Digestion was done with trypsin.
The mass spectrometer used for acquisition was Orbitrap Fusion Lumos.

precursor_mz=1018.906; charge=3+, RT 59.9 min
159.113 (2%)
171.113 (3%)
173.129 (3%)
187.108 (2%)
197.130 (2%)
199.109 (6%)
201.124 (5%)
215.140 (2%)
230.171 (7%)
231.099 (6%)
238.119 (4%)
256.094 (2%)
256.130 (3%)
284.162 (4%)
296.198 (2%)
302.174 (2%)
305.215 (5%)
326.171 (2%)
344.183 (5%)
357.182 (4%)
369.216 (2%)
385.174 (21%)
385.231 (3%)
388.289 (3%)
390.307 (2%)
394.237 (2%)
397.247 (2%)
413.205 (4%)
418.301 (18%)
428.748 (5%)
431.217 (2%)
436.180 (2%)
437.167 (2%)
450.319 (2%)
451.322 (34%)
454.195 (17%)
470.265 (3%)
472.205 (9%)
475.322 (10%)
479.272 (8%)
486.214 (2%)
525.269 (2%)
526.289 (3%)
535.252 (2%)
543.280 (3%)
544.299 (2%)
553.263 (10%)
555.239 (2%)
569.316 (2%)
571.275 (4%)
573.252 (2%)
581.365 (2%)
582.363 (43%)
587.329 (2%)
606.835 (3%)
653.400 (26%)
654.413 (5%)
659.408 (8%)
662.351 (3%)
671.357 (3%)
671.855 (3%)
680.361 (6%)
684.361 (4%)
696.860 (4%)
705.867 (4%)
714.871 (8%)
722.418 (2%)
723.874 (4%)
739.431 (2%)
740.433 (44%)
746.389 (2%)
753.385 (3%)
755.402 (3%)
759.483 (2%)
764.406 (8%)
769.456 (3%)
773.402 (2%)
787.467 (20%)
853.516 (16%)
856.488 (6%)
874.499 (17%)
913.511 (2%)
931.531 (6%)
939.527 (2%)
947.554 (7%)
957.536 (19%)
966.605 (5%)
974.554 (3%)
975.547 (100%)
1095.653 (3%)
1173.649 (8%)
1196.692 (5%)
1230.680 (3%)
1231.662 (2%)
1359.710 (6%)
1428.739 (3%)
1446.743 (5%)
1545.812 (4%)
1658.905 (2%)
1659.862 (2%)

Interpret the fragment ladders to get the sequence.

Charge 3+ and m/z 1018.906 put the neutral mass of the precursor at 3053.696 Da.

y-ion ladder, read starting at the C-terminus, from H2O plus a proton (19.018):
y1 451.322: +432.304 = K(+304.21)
y2 582.363: +131.041 = M
y3 653.400: +71.037 = A
y4 740.433: +87.033 = S
y5 853.516: +113.083 = L/I
y6 966.605: +113.089 = L/I
y7 1095.653: +129.048 = E
y8 1196.692: +101.039 = T
Taking the last y ion from MH+ leaves 1858.01 = a gap, left open

Reading the b ions from the N-terminus, with a proton (1.007) as the start:
b1 418.301: +417.294 = L/I with the terminal +304.21
b2 475.322: +57.021 = G
b4 659.408: +184.086 = a gap consistent with P + S
b5 787.467: +128.059 = Q
b6 874.499: +87.032 = S
b7 975.547: +101.048 = T
b9 1173.649: +198.102 = a gap consistent with P + T
b10 1230.680: +57.031 = G
b11 1359.710: +129.030 = E
b12 1446.743: +87.033 = S
b13 1545.812: +99.069 = V
b14 1658.905: +113.093 = L/I

Across the two ladders, b 1658.905 to the complement of y 1196.692: 200.11 = a gap consistent with L/I + S, or T + V

From these steps alone: (+304.21)-LG{184.086}QST{198.102}GESVL{200.11}TELLSAMK(+304.21). Mass does not tell L from I, so L stands for either.

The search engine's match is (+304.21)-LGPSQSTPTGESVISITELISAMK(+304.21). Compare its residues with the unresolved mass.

The gap of 184.086 is PS, calculated 184.085.
The gap of 198.102 is PT, calculated 198.100.
The gap of 200.11 is SI, calculated 200.116.
Peptide mass: 3053.682 Da (calculated).

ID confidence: very strong, 99%
Ions assigned: b7 975.55, y4 740.43, y2 582.36, y1 451.32, y3 653.40, int. PTGE 385.17, b5 787.47, b7-H2O 957.54, b1 418.30, b6 874.50, y5 853.52, b2 475.32, int. PTGES 472.21, b4 659.41, b9 1173.65, a7 947.55, b11 1359.71, int. TP 199.11, int. TE 231.10, b6-H2O 856.49, y6 966.61, cleaved tag 305.22, y8 1196.69, int. IS 201.12, int. ITE 344.18, b12 1446.74, int. SIT-H2O 284.16, b13 1545.81, int. PTGESV 571.28, int. PTG-H2O 238.12, int. PTG 256.13, int. IS-CO 173.13, b12-H2O 1428.74, int. TP-CO 171.11, b5-H2O 769.46, y7 1095.65, b10 1230.68, int. SIT 302.17, int. SV 187.11, int. SITE 431.22, a1 390.31, int. ITE-H2O 326.17, y4-H2O 722.42, int. SV-CO 159.11, int. IT 215.14, b14 1658.91, int. IT-H2O 197.13